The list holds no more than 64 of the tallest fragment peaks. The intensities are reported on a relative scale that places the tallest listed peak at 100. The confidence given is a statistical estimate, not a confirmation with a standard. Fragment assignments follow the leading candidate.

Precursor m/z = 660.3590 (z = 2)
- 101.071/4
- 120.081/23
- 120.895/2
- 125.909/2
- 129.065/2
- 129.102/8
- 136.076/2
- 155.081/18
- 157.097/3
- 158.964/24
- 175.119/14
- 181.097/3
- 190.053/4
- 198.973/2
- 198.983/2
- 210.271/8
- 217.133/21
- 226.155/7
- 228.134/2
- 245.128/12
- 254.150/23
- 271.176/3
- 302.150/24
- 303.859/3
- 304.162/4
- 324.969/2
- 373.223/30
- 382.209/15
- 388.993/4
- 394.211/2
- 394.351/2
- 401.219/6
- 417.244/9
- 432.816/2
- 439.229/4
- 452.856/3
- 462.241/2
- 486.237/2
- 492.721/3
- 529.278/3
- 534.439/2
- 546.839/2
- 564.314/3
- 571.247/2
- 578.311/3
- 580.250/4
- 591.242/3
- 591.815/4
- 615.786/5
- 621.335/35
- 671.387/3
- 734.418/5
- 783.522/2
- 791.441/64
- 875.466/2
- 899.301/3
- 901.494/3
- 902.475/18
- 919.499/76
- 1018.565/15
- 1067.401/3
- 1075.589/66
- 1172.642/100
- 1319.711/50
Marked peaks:
  175.119 y1 +R
  304.162 y2 +E
  417.244 y3 +I
  564.314 y4 +F
  621.335 y5 +G
  734.418 y6 +I
  791.441 y7 +G
  919.499 y8 +Q
  1018.565 y9 +V
  1075.589 y10 +G
  1172.642 y11 +P
  245.128 b2 +FP
  302.150 b3 +G
  401.219 b4 +V
  529.278 b5 +Q
  901.494 y8-H2O
  902.475 y8-NH3
  578.311 y11-NH3++
  217.133 a2
  373.223 a4
  1319.711 p
  129.102 internal GV-CO
  155.081 internal PG
  157.097 internal GV
  228.134 internal VQ
  254.150 internal PGV
  382.209 internal PGVQ
  439.229 internal PGVQG
  101.071 imm(Q)
  120.081 imm(F)
Best candidate: FPGVQGIGFIER
Probability correct: 99%
Explained intensity: 84%
Observed mass: 1318.703 Da
Residues whose order the peaks leave open: none

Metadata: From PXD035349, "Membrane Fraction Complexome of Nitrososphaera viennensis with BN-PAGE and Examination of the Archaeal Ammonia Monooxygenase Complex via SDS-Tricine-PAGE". The sample analysed here came from Nitrososphaera viennensis EN76. Conditions of this sample: strain: EN76; material: membrane fraction; medium: freshwater medium with ammonium chloride and pyruvate; setting: continuous bioreactor culture; extract: n-dodecyl-beta-D-maltoside solubilised membrane proteins, gel bands. Peptides were generated by digestion with trypsin. For these measurements the instrument was Q Exactive HF. Fragment m/z values are singly charged equivalents where a charge could be assigned, and as recorded otherwise.